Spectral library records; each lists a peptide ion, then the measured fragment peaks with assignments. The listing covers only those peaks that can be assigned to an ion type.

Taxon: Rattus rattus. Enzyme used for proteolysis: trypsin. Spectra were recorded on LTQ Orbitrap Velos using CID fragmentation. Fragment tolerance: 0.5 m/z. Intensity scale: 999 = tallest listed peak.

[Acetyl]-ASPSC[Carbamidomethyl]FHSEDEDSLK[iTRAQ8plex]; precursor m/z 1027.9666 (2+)
451.41 702 = y1
651.38 736 = y3
652.50 160 = y3 iso1
829.56 424 = b7
877.66 166 = y5-H2O
895.67 528 = y5
896.65 241 = y5 iso1
916.55 269 = b8
1121.72 223 = y7-H2O
1139.63 455 = y7
1140.59 182 = y7 iso1
1142.47 149 = b10-H2O
1160.48 583 = b10
1161.57 389 = b10 iso1
1226.59 999 = y8
1227.55 519 = y8 iso1
1289.59 170 = b11
1290.50 139 = b11 iso1
1363.73 634 = y9
1364.74 277 = y9 iso1
1386.66 423 = b12-H2O
1404.61 682 = b12
1405.65 468 = b12 iso1
1510.94 157 = y10
1586.79 147 = b14-H2O
1587.76 124 = b14-H2O iso1
1836.92 272 = y13-H2O
1837.96 125 = y13-H2O iso1
Match confidence: 0.99

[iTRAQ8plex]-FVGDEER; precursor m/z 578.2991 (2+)
175.13 207 = y1
304.24 953 = y2
415.26 204 = y3-H2O
424.38 216 = a1
433.27 875 = y3
434.31 162 = y3 iso1
452.34 814 = b1
453.33 162 = b1 iso1
523.40 151 = a2
548.36 140 = y4
551.37 335 = b2
552.39 105 = b2 iso1
605.31 656 = y5
606.34 112 = y5 iso1
704.38 844 = y6
723.46 999 = b4
724.48 278 = b4 iso1
981.53 223 = b6
982.51 128 = b6 iso1
Match confidence: 0.99

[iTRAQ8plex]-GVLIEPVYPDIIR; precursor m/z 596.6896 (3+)
307.37 33 = y5++
344.41 91 = b4++
388.84 76 = y6++
408.90 116 = b5++
457.47 68 = b6++
461.37 196 = b2
462.41 27 = b2 iso1
487.00 999 = y8++
506.98 104 = b7++
516.43 18 = y4
542.44 24 = y9-H2O++
546.41 44 = a3
551.53 75 = y9++
574.40 113 = b3
613.40 313 = y5
614.43 60 = y5 iso1
687.57 208 = b4
688.53 53 = b4 iso1
776.49 193 = y6
777.53 73 = y6 iso1
816.63 639 = b5
817.59 200 = b5 iso1
875.64 24 = y7
972.62 338 = y8
973.63 182 = y8 iso1
1012.71 109 = b7
1013.69 52 = b7 iso1
1101.69 22 = y9
Match confidence: 0.99

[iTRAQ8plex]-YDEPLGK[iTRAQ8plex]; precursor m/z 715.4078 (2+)
440.42 70 = a1
451.38 109 = y1
468.28 180 = b1
469.31 41 = b1 iso1
508.34 109 = y2
583.30 999 = b2
584.29 169 = b2 iso1
621.46 44 = y3
684.44 139 = a3
718.47 129 = y4
719.44 57 = y4 iso1
829.57 309 = y5-H2O
847.57 376 = y5
848.63 132 = y5 iso1
922.54 49 = b5
962.62 265 = y6
963.69 95 = y6 iso1
979.66 73 = b6
Match confidence: 0.99

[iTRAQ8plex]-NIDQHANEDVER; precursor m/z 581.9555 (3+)
419.33 119 = b1
492.69 103 = b6++
514.47 49 = b2-H2O
540.45 339 = b7-H2O++ or y9-H2O++
549.47 347 = y9++ or b7++
647.42 999 = b3 or y5
743.40 61 = y6-H2O
776.49 406 = b11-H2O++
814.47 47 = y7-H2O
Match confidence: 0.99